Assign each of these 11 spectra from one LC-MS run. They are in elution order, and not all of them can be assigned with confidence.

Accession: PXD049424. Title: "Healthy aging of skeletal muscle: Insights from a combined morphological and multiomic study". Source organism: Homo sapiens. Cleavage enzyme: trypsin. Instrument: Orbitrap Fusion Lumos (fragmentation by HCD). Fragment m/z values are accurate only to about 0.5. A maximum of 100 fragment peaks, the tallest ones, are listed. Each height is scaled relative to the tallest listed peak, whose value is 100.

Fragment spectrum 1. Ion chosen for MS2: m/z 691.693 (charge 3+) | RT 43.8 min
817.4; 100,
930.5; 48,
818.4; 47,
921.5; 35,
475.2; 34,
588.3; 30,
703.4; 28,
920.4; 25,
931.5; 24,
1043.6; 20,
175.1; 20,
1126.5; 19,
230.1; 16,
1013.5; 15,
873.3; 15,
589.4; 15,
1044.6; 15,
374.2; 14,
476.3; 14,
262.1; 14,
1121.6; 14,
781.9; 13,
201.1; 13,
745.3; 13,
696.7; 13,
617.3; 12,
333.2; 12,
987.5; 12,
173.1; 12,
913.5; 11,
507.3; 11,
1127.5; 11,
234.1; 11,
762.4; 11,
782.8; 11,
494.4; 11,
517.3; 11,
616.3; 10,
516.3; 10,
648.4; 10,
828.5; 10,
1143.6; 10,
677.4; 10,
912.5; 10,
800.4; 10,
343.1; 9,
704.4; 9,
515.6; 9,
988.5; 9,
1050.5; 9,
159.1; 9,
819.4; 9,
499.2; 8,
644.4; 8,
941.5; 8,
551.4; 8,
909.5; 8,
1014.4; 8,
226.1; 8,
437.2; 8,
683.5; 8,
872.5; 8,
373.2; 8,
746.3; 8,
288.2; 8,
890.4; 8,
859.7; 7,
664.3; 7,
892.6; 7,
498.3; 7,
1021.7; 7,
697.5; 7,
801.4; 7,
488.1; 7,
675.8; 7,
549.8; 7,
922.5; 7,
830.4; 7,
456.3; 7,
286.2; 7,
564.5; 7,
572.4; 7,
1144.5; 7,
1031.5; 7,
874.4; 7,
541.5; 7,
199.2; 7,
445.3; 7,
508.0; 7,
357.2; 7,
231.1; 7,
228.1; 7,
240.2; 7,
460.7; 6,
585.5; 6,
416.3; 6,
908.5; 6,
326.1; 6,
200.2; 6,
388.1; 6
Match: TKEEEQQR[Deamidated]LINDLTAQR
ID confidence: secure
Annotation: 175.1 [y1], 230.1 [b2], 357.2 [y3-NH3], 373.2 [b6^2], 374.2 [y3], 437.2 [b7^2], 475.2 [y4], 476.3 [y4 isotope], 488.1 [b4], 588.3 [y5], 589.4 [y5 isotope], 617.3 [b5], 703.4 [y6], 704.4 [y6 isotope], 745.3 [b6], 746.3 [b6 isotope], 800.4 [y7-NH3 or b13^2], 817.4 [y7], 818.4 [y7 isotope], 873.3 [b7], 874.4 [b7 isotope], 912.5 [y8-H2O], 913.5 [y8-NH3 or y15-H2O^2], 930.5 [y8], 931.5 [y8 isotope], 1043.6 [y9], 1044.6 [y9 isotope], 1143.6 [b9], 1144.5 [b9 isotope]

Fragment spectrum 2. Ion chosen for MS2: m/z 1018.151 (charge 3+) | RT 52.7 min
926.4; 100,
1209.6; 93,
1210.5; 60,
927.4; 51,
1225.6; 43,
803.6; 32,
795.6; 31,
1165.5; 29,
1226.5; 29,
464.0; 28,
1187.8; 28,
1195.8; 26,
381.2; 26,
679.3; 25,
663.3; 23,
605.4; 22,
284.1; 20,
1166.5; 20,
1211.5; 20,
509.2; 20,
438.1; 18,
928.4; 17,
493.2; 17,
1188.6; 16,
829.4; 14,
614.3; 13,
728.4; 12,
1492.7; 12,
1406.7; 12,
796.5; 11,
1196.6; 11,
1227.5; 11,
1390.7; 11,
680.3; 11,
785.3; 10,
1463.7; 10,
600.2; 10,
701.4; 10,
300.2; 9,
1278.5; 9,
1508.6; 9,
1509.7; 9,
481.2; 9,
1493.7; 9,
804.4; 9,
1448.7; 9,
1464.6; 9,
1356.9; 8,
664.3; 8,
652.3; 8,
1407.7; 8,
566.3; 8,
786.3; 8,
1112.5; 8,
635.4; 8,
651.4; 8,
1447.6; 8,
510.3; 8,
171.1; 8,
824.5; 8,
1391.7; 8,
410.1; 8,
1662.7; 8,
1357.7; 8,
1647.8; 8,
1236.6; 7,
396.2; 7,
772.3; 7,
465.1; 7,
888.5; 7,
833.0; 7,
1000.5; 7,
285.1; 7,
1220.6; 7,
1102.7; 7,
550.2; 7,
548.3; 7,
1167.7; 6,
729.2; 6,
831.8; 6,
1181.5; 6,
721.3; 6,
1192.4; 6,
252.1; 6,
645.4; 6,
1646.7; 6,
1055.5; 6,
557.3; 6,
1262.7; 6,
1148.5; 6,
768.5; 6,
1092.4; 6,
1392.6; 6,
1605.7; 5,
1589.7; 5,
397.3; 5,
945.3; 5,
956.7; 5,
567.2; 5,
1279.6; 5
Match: GLP[Oxidation]GPPGAP[Oxidation]GPQGFQGPP[Oxidation]GEPGEPGASGPMGPR
ID confidence: uncertain
Could also be: GLP[Oxidation]GPP[Oxidation]GAP[Oxidation]GPQGFQGPPGEPGEPGASGPMGPR (outside chance); GLP[Oxidation]GPPGAP[Oxidation]GP[Oxidation]QGFQGPPGEPGEPGASGPMGPR (outside chance)
The peaks do not settle the modification site.
Annotation, taking the likeliest candidate: 171.1 [b2], 284.1 [b3], 438.1 [b5], 557.3 [y5], 605.4 [y13^2], 614.3 [y6], 645.4 [b8-H2O], 663.3 [b8], 664.3 [b8 isotope], 701.4 [y7], 772.3 [y8], 803.6 [y17^2], 829.4 [y9], 831.8 [y18^2], 926.4 [y10], 927.4 [y10 isotope], 1055.5 [y11], 1112.5 [y12 or b24^2], 1192.4 [y13-NH3], 1195.8 [y25^2], 1209.6 [y13], 1210.5 [y13 isotope], 1262.7 [b14], 1356.9 [y29^2], 1390.7 [b15], 1391.7 [b15 isotope], 1447.6 [b16], 1448.7 [b16 isotope], 1508.6 [y16], 1509.7 [y16 isotope], 1605.7 [y17], 1662.7 [y18]

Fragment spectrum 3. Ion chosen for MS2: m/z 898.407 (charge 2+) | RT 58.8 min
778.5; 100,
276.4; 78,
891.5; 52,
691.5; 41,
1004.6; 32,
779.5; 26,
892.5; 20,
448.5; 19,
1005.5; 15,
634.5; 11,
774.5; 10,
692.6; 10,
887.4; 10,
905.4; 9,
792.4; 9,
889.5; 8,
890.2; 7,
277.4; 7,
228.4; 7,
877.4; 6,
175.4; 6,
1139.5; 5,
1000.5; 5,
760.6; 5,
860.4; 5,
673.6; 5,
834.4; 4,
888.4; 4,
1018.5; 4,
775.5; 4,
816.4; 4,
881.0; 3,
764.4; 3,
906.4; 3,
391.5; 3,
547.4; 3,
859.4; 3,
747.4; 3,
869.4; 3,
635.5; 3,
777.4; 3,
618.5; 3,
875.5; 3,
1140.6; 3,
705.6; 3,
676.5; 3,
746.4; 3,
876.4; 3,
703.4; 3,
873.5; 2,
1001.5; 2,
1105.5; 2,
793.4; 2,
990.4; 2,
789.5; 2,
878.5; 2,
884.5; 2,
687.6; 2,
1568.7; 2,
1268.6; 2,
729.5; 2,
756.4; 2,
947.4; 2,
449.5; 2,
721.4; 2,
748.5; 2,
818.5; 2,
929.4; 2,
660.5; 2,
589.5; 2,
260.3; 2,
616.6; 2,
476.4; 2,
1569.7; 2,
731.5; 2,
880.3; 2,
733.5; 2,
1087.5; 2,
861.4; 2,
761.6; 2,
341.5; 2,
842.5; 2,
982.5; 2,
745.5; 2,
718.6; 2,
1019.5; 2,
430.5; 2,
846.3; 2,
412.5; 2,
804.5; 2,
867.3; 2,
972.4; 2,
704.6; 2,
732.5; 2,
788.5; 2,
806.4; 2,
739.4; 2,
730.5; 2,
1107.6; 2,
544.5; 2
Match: TGTTGQSGAESGTTEPSAR isolated at M+1
ID confidence: uncertain
Could also be: TGTTGQ[Deamidated]SGAESGTTEPSAR (outside chance)
A deamidated peptide is hard to tell from a heavier isotope of the unmodified one.
Annotation, taking the likeliest candidate: 660.5 [y6], 818.5 [y8], 873.5 [b10-NH3], 887.4 [y9-H2O], 905.4 [y9], 906.4 [y9 isotope], 1105.5 [y11]

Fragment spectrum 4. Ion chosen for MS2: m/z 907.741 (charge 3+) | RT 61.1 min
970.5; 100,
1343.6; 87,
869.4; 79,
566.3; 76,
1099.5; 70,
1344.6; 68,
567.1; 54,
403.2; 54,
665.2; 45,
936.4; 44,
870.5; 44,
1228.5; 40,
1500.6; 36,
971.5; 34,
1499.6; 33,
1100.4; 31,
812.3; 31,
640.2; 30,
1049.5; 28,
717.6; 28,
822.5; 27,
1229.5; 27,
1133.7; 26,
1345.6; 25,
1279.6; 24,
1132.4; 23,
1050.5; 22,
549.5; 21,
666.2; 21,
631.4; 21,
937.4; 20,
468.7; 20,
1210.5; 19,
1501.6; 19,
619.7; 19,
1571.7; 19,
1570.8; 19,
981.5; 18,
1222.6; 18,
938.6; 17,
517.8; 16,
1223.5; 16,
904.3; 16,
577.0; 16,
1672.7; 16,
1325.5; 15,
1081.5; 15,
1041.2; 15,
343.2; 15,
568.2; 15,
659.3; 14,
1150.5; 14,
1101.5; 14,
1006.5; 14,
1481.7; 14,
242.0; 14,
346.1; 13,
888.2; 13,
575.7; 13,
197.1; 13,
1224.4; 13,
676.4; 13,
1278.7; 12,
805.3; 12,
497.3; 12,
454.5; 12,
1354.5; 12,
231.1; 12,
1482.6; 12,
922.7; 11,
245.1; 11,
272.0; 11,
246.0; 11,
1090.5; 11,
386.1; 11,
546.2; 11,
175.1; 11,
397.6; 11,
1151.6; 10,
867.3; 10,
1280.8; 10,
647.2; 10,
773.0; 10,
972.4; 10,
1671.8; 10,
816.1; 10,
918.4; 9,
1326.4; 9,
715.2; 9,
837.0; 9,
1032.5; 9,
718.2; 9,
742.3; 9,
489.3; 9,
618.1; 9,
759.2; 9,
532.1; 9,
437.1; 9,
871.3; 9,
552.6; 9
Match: no peptide assigned

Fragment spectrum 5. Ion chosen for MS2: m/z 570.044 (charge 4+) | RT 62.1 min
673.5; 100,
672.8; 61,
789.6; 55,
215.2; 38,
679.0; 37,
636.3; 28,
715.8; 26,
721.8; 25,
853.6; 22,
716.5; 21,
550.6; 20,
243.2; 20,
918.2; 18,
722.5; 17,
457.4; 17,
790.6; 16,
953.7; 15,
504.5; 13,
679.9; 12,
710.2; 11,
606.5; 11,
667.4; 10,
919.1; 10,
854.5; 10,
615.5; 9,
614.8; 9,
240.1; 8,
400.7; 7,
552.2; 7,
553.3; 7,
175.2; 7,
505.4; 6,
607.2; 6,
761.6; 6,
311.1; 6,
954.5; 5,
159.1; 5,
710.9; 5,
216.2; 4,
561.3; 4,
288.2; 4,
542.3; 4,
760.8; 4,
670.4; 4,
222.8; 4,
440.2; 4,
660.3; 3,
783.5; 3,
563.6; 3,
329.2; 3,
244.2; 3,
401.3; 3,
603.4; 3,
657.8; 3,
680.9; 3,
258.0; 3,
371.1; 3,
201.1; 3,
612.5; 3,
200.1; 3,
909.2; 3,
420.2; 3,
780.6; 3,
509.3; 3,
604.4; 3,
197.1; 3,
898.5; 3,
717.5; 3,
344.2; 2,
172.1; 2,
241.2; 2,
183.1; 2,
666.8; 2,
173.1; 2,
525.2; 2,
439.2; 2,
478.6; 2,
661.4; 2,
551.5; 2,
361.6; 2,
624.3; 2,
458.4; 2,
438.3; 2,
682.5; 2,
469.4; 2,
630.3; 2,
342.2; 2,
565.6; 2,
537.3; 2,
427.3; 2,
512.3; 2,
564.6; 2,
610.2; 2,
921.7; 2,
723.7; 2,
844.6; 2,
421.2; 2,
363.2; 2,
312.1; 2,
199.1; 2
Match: LEQAEKGYEEWLLNEIRR isolated at M+1
ID confidence: favoured
Could also be: LEQ[Deamidated]AEKGYEEWLLNEIRR (outside chance)
A deamidated peptide is hard to tell from a heavier isotope of the unmodified one.
Annotation, taking the likeliest candidate: 159.1 [imm. W], 175.2 [y1], 215.2 [a2], 243.2 [b2], 371.1 [b3], 457.4 [y7^2], 550.6 [y8^2], 614.8 [y9^2], 636.3 [y15^3], 673.5 [b11-H2O^2], 679.0 [y16^3 or y10^2], 721.8 [y17^3], 789.6 [y12^2], 853.6 [y13^2], 918.2 [y14^2], 953.7 [y15^2]

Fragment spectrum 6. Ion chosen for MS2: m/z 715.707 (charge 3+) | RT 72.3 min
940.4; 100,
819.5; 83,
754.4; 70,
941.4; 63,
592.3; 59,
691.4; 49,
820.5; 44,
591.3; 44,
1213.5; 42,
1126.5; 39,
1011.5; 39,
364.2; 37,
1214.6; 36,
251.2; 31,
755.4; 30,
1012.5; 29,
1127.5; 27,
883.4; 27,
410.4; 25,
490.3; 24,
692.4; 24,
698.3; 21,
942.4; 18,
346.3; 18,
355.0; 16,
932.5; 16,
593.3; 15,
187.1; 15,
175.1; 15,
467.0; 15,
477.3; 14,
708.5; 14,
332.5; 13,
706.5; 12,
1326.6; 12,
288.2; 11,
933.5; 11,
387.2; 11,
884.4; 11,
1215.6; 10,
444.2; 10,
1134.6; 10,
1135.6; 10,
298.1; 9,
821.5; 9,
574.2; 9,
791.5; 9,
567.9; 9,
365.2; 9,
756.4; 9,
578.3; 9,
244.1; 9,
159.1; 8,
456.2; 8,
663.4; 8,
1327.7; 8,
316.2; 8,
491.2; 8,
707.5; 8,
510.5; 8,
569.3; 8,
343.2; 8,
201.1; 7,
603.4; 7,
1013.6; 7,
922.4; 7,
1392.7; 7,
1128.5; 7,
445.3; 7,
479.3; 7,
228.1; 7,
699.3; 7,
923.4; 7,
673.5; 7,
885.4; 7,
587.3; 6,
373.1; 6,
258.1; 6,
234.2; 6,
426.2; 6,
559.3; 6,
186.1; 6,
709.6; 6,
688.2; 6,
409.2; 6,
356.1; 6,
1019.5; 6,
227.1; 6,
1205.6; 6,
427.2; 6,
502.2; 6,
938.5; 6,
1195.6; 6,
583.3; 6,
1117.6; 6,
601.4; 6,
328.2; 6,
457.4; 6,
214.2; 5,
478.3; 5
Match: LHIIDVQLSDAGEYTCVLR
ID confidence: secure
Annotation: 175.1 [y1], 251.2 [b2], 288.2 [y2], 346.3 [b6^2 or b3-H2O], 364.2 [b3], 365.2 [b3 isotope], 387.2 [y3], 410.4 [b7^2], 467.0 [b8^2], 477.3 [b4], 478.3 [b4 isotope], 490.3 [y4], 491.2 [y4 isotope], 510.5 [b9^2], 567.9 [b10^2], 574.2 [y5-NH3 or b5-H2O], 591.3 [y5], 592.3 [b5], 593.3 [b5 isotope], 603.4 [b11^2], 663.4 [a6], 691.4 [b6], 692.4 [b6 isotope], 754.4 [y6], 755.4 [y6 isotope], 791.5 [a7], 819.5 [b7], 820.5 [b7 isotope], 883.4 [y7], 884.4 [y7 isotope], 922.4 [y8-H2O], 932.5 [b8], 933.5 [b8 isotope], 940.4 [y8], 941.4 [y8 isotope], 1011.5 [y9], 1012.5 [y9 isotope], 1019.5 [b9], 1117.6 [b10-NH3], 1126.5 [y10], 1127.5 [y10 isotope], 1134.6 [b10], 1195.6 [y11-H2O], 1205.6 [b11], 1213.5 [y11], 1214.6 [y11 isotope], 1326.6 [y12], 1327.7 [y12 isotope]

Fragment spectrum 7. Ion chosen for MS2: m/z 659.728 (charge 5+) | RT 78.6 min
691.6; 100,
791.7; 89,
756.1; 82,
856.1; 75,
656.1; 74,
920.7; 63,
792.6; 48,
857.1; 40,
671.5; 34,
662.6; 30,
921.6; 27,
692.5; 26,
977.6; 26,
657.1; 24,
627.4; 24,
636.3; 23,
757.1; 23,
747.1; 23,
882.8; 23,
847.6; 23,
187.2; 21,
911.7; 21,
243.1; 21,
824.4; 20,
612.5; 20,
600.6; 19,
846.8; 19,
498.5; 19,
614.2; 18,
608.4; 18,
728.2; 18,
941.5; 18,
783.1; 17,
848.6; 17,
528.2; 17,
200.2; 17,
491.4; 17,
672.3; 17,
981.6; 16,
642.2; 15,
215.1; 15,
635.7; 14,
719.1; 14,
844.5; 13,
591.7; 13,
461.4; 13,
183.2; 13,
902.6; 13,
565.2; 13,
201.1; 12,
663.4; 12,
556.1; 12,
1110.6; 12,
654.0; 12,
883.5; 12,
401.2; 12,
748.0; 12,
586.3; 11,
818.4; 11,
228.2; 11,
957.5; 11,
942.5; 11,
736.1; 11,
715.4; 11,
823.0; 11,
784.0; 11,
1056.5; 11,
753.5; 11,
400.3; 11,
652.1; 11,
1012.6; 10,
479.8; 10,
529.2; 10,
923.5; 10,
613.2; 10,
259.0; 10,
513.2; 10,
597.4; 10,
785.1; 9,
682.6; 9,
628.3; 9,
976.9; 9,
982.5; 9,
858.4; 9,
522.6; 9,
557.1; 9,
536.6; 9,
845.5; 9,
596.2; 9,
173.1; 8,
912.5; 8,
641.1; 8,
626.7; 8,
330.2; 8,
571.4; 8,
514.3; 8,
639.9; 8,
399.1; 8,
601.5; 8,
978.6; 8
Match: QVEQEKSELQ[Deamidated]AALEEAEASLEHEEGKILR
ID confidence: uncertain
Could also be: QVEQEKSELQAALEEAEASLEHEEGKILR isolated at M+1 (outside chance); QVEQ[Deamidated]EKSELQAALEEAEASLEHEEGKILR (outside chance); Q[Deamidated]VEQEKSELQAALEEAEASLEHEEGKILR (outside chance)
Annotation, taking the likeliest candidate: 200.2 [a2], 228.2 [b2], 401.2 [y3], 586.3 [y5], 596.2 [b5-H2O], 614.2 [b5], 691.6 [y12^2], 715.4 [y6], 756.1 [y13^2], 791.7 [y14^2], 844.5 [y7], 845.5 [y7 isotope], 856.1 [y15^2], 920.7 [y16^2], 957.5 [b17^2], 976.9 [y17^2], 981.6 [y8], 982.5 [y8 isotope], 1012.6 [y18^2], 1110.6 [y9]

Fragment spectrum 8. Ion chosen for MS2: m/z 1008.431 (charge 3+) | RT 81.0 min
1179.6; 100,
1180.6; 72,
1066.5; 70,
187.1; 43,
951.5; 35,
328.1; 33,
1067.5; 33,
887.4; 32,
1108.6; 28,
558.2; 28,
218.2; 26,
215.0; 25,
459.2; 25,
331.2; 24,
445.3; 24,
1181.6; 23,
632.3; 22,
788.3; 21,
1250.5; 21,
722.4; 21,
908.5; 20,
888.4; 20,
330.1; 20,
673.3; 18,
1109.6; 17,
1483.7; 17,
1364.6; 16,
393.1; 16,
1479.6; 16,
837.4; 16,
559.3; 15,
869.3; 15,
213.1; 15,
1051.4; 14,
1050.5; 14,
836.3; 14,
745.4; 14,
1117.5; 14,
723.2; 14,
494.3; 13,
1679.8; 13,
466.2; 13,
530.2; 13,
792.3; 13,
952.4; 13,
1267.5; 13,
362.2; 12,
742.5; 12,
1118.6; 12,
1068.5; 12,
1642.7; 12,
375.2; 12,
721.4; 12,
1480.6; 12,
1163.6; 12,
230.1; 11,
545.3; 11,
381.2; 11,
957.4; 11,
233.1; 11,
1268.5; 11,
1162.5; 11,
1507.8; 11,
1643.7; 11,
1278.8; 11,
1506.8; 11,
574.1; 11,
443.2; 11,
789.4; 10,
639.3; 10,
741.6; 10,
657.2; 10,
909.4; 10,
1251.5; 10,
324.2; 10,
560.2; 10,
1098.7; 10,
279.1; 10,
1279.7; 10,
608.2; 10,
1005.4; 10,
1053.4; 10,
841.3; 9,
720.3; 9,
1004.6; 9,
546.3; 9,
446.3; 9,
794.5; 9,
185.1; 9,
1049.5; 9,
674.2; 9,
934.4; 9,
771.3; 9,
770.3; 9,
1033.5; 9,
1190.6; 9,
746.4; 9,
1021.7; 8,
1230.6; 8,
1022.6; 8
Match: TLDPDDMVYC[Carbamidomethyl]GIYDNALDNDNYNLAK isolated at M+1
ID confidence: outside chance
Could also be: TLDPDDMVYC[Carbamidomethyl]GIYDNALDN[Deamidated]DNYNLAK (outside chance); TLDPDDMVYC[Carbamidomethyl]GIYDN[Deamidated]ALDNDNYNLAK (outside chance)
Annotation, taking the likeliest candidate: 187.1 [a2], 215.0 [b2], 218.2 [y2], 330.1 [b3], 331.2 [y3], 445.3 [y4], 446.3 [y4 isotope], 608.2 [y5], 657.2 [b6], 722.4 [y6], 770.3 [b7-H2O], 788.3 [b7], 789.4 [b7 isotope], 837.4 [y7], 869.3 [b8-H2O], 887.4 [b8], 888.4 [b8 isotope], 934.4 [y8-NH3], 951.5 [y8], 952.4 [y8 isotope], 1049.5 [y9-NH3], 1050.5 [b9], 1066.5 [y9], 1067.5 [y9 isotope], 1162.5 [y10-NH3], 1179.6 [y10], 1180.6 [y10 isotope], 1250.5 [y11], 1251.5 [y11 isotope], 1267.5 [b11], 1268.5 [b11 isotope], 1364.6 [y12], 1479.6 [y13], 1480.6 [y13 isotope], 1642.7 [y14], 1643.7 [y14 isotope]

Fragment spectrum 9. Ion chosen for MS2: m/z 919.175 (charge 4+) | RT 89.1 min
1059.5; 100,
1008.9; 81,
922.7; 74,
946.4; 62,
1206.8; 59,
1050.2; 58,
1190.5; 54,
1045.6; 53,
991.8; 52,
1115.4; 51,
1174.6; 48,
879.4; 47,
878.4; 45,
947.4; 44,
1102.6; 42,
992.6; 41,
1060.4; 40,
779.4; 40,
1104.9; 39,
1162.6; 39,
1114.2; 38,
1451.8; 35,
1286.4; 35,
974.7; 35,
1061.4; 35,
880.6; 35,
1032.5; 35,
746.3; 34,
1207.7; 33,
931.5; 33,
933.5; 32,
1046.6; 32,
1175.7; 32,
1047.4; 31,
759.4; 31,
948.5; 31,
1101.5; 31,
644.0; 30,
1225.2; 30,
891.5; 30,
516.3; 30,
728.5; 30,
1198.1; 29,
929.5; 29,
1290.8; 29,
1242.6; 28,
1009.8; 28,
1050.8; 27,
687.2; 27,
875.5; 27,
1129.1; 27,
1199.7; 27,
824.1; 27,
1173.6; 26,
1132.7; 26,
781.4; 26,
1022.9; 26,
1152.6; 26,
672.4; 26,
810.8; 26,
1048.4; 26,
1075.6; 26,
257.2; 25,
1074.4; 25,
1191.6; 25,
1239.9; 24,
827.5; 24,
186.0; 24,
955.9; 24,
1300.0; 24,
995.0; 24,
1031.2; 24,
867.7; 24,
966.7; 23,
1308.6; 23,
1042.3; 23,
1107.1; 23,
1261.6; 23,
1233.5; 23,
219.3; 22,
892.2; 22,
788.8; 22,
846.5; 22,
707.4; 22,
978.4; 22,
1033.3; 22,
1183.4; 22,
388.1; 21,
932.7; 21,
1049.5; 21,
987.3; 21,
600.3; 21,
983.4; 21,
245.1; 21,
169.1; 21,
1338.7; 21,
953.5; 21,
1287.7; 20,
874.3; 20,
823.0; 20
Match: MKEEEVEALMAGQEDSNGC[Carbamidomethyl]INYEAFVKHIMSI isolated at M+1
ID confidence: favoured
Could also be: MKEEEVEALMAGQEDSN[Deamidated]GC[Carbamidomethyl]INYEAFVKHIMSI (outside chance); MKEEEVEALMAGQ[Deamidated]EDSNGC[Carbamidomethyl]INYEAFVKHIMSI (outside chance)
Annotation, taking the likeliest candidate: 219.3 [y2], 600.3 [y5], 728.5 [y6], 746.3 [b6], 827.5 [y7], 875.5 [b7], 891.5 [y15^2], 933.5 [y25^3], 946.4 [b8 or b17^2], 974.7 [y8], 1045.6 [y9], 1046.6 [y9 isotope], 1059.5 [b9], 1060.4 [b9 isotope], 1114.2 [y19^2], 1174.6 [y10], 1175.7 [y10 isotope], 1190.5 [b10], 1191.6 [b10 isotope], 1206.8 [y21^2], 1261.6 [b11], 1451.8 [y12]

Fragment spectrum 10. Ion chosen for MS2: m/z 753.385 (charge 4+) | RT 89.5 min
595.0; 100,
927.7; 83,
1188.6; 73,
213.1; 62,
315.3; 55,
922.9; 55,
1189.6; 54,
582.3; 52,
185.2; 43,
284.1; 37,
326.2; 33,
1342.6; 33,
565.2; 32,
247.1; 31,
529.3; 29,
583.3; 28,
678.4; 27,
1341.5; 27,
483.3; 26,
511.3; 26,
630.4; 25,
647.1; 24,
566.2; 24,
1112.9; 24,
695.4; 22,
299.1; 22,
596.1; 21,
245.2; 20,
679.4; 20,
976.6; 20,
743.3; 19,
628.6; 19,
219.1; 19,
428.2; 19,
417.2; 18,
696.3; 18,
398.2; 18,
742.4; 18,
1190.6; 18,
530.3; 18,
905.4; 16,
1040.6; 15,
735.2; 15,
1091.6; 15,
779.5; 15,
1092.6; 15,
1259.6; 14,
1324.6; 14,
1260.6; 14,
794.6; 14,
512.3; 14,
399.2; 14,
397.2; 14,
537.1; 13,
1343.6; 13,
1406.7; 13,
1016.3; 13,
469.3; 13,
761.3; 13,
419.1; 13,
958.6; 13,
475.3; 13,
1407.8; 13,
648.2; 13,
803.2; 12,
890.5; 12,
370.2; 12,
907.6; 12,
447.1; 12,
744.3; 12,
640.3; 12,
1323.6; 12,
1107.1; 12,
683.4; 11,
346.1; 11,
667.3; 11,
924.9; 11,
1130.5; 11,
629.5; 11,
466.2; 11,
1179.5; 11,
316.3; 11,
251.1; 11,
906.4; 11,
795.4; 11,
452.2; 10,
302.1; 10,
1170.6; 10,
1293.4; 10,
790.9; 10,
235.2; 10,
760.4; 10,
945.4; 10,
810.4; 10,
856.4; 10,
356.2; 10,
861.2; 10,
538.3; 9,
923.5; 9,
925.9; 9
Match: LVIANALTEDEGDYVFAPDAYNVTLPAK isolated at M+1
ID confidence: secure
Annotation: 185.2 [a2], 213.1 [b2], 315.3 [y3], 326.2 [b3], 397.2 [b4], 428.2 [y4], 483.3 [a5], 511.3 [b5], 529.3 [y5], 582.3 [b6], 595.0 [y11^2], 678.4 [b7-NH3], 695.4 [b7], 742.4 [y7], 779.5 [b8-NH3], 905.4 [y8], 906.4 [y8 isotope], 907.6 [b9-H2O], 976.6 [y9], 1040.6 [b10], 1091.6 [y10], 1170.6 [y11-H2O], 1188.6 [y11], 1189.6 [y11 isotope], 1259.6 [y12], 1260.6 [y12 isotope], 1323.6 [b13-H2O], 1324.6 [b13-NH3], 1341.5 [b13], 1342.6 [y25^2], 1406.7 [y13], 1407.8 [y13 isotope]

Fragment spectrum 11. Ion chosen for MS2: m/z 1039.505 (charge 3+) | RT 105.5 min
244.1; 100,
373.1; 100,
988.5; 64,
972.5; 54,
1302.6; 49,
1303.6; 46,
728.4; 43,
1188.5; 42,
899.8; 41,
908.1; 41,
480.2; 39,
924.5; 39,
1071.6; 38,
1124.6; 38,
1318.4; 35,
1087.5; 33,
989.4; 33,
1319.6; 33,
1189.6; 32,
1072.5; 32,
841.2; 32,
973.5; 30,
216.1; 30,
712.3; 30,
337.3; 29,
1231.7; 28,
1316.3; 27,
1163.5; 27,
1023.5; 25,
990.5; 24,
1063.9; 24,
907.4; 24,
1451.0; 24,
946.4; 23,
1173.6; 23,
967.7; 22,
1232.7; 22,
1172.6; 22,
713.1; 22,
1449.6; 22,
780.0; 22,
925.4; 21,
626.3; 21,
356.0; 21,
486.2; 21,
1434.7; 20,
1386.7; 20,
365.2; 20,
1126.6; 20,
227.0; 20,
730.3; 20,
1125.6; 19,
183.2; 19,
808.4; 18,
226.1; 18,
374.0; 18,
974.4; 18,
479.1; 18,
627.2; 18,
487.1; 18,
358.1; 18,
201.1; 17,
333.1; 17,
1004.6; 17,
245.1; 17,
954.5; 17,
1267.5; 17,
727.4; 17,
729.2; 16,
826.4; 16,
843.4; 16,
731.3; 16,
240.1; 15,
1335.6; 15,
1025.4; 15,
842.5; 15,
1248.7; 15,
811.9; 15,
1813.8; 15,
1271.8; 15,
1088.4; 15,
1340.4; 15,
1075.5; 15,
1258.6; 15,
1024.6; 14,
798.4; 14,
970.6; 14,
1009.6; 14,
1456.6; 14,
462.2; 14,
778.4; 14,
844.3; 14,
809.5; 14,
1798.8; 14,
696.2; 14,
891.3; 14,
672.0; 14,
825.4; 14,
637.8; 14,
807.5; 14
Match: NEEIDEMIKEAPGPINFTVFLTM[Oxidation]FGEK isolated at M+1
ID confidence: probable
Annotation: 216.1 [a2], 226.1 [b2-H2O], 244.1 [b2], 333.1 [y3], 373.1 [b3], 374.0 [b3 isotope], 462.2 [y4-H2O], 480.2 [y4], 486.2 [b4], 712.3 [b6-H2O], 728.4 [y6], 729.2 [y6 isotope], 730.3 [b6], 841.2 [y7], 907.4 [y16^2], 946.4 [a8], 988.5 [y8], 989.4 [y8 isotope], 1071.6 [y19^2], 1087.5 [y9], 1088.4 [y9 isotope], 1188.5 [y10], 1189.6 [y10 isotope], 1231.7 [b10], 1232.7 [b10 isotope], 1258.6 [y22^2], 1302.6 [b11], 1303.6 [b11 isotope], 1318.4 [b23^2], 1335.6 [y11], 1449.6 [y12], 1456.6 [b13], 1813.8 [y16]